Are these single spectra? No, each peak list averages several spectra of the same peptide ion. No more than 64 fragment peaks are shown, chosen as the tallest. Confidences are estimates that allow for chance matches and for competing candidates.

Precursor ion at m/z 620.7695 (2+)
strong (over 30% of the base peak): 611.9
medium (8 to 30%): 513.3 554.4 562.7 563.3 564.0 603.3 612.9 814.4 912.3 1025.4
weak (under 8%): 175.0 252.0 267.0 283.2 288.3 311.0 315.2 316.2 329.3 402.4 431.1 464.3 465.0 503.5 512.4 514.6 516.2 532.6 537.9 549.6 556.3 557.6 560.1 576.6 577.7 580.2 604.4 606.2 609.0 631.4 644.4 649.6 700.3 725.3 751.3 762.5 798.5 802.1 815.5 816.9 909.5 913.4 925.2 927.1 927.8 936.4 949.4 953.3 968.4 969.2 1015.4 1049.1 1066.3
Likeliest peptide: NTLNS[Phospho]DNNIR [firm, 99%]
Mods: phosphorylation on S5
Molecular formula: C45H78N17O22P
Theoretical neutral mass: 1239.5245 Da
Share of listed intensity explained: 55%
Stretches of unproven order: none
Interpreted peaks:
y2	288.3
y5 2+	316.2
b3	329.3
y3	402.4
y8-H3PO4 2+	464.3
b5-H3PO4	512.4
y8 2+	513.3
y4	516.2
y9 2+	564.0
p-H2O 2+	611.9
y5	631.4
y6-H3PO4	700.3
b6	725.3
y6	798.5
y7-H3PO4	814.4
y7-H3PO4 13C	815.5
y7	912.3
y7 13C	913.4
b9-H3PO4	968.4
y8	1025.4
b9	1066.3

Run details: Material from Plasmodium falciparum was analysed. The fragmentation method was CID. Fragment m/z values are accurate only to about 0.5.